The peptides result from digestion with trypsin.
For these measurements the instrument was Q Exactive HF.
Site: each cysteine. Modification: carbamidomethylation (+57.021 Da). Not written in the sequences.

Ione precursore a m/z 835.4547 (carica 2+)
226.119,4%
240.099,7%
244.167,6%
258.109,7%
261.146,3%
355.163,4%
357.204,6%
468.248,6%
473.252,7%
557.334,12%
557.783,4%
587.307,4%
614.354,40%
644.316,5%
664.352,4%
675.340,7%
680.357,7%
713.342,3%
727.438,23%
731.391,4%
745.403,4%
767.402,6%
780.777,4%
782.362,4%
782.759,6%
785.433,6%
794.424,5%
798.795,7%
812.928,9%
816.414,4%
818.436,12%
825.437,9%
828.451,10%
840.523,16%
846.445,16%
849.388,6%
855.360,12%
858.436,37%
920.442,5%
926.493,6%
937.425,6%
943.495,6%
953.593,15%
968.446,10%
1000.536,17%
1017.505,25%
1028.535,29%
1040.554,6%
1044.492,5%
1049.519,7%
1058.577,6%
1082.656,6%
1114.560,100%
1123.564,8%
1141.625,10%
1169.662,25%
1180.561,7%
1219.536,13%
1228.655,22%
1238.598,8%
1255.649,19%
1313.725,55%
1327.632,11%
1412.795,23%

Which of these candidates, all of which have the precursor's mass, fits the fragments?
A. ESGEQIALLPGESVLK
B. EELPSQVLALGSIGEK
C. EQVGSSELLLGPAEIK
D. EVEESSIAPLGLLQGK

The answer is C. b and y ion matches: 0 for A, 0 for B, 10 for C and 0 for D.

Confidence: 99%
Peak assignments: 557.33 y5 | 614.35 y6 | 727.44 y7 | 840.52 y8 | 953.59 y9 | 1082.66 y10 | 1169.66 y11 | 1313.73 y13 | 1412.80 y14 | 258.11 b2 | 240.10 b2-18 | 226.12 int(GPA) | 355.16 int(GPAE)